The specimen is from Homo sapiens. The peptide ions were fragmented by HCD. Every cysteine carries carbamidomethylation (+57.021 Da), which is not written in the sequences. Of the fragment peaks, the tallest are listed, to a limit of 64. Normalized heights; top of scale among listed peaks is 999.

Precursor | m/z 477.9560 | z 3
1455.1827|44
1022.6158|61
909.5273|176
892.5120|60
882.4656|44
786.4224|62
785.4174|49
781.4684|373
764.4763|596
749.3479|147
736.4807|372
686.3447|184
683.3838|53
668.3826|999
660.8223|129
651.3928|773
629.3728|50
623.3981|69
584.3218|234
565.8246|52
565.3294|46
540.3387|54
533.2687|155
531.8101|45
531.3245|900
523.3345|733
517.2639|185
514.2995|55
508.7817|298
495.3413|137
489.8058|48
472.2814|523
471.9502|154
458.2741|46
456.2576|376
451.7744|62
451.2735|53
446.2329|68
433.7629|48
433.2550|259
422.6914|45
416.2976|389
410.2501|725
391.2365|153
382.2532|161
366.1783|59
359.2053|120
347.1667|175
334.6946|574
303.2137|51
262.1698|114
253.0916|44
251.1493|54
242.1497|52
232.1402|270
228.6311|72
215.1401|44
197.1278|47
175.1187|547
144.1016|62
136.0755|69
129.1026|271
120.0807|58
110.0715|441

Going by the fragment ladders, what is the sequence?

The neutral mass calculated from the precursor m/z 477.9560 and charge 3+ is 1430.846 Da.

y-ion ladder, read starting at the C-terminus, from H2O plus a proton (19.018):
y1 175.1187: +156.1009 = R
y2 303.2137: +128.0950 = K
y3 416.2976: +113.0839 = L/I
y4 531.3245: +115.0269 = D
y5 668.3826: +137.0581 = H
y6 781.4684: +113.0858 = L/I
y7 909.5273: +128.0589 = Q
y8 1022.6158: +113.0885 = L/I
Taking the last y ion from MH+ leaves 409.24 = an unread stretch

b series, reading in from the N-terminus, initial value a proton (1.007):
b ion 410.2501: +409.2428 = an unread stretch
b ion 523.3345: +113.0844 = L/I
b ion 651.3928: +128.0583 = Q
b ion 764.4763: +113.0835 = L/I

What the steps support is [409.2428]LQLHDLKR; they leave the rest open. Each L may be isoleucine.

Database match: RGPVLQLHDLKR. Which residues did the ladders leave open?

- RGPV: calculated 409.244, observed 409.2428
Calculated mass 1430.847 Da; observed 1430.846 Da.

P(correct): 99%
Assignments: y5 at 668.3826 | y4 at 531.3245 | b6 at 651.3928 | b5 at 523.3345 | b4 at 410.2501 | b7 at 764.4763 | y5²⁺ at 334.6946 | y1 at 175.1187 | prec-NH3³⁺ at 472.2814 | imm. H at 110.0715 | y3 at 416.2976 | y6 at 781.4684 | a7 at 736.4807 | b9²⁺ at 508.7817 | y7 at 909.5273 | a4 at 382.2532 | prec-H2O³⁺ at 471.9502 | y6²⁺ at 391.2365 | a5 at 495.3413 | b5²⁺ at 262.1698 | a6 at 623.3981 | y8 at 1022.6158 | int(LHD) at 366.1783 | y4-NH3 at 514.2995 | int(LH) at 251.1493 | b8²⁺ at 451.2735 | int(LQ) at 242.1497 | y2 at 303.2137 | b11²⁺ at 629.3728 | int(PV) at 197.1278 | b10²⁺ at 565.3294 | int(HD) at 253.0916